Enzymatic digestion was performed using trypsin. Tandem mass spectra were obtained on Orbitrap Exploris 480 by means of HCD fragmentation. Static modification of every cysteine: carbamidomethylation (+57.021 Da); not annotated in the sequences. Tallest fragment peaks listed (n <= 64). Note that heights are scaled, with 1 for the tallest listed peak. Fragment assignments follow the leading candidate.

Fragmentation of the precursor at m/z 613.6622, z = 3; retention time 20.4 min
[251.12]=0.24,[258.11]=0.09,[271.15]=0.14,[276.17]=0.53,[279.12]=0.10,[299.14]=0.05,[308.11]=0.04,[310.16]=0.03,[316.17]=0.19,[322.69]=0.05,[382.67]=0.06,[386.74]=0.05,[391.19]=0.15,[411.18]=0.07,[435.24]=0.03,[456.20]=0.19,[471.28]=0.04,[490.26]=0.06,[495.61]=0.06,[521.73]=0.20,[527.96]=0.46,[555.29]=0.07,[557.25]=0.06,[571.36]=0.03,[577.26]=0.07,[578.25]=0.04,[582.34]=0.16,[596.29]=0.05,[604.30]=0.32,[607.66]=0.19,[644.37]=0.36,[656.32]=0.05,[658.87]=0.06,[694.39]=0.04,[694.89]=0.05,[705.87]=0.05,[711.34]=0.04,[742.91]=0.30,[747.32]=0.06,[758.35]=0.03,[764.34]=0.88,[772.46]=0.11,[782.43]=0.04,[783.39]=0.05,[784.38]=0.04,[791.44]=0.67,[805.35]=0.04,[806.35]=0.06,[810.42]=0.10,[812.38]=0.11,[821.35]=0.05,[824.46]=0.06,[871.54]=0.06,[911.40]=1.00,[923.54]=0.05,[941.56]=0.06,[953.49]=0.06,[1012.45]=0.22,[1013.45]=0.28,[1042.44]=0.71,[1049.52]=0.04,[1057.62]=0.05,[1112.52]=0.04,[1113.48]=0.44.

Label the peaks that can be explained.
{"y2": 276.17, "y6": 644.37, "y6(2+)": 322.69, "y7": 772.46, "y7(2+)": 386.74, "y8": 871.54, "y9": 1057.62, "y12(2+)": 658.87, "y13(2+)": 694.39, "y14(2+)": 742.91, "y14(3+)": 495.61, "y15(2+)": 791.44, "y15(3+)": 527.96, "b2": 258.11, "y15-H2O(2+)": 782.43, "prec-H2O(3+)": 607.66, "y13(2+) isotope": 694.89}

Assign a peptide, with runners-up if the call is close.
QEPPASTAWVKPTGLTR [very strong, 99%]
Probably mixed in: IAMFCNVDTR, 2+, precursor 613.78. Ions: b3 316.17, y3 391.19, y4 490.26, y5 604.30, y6 764.34, y7 911.40, y8 1042.44, y9 1113.48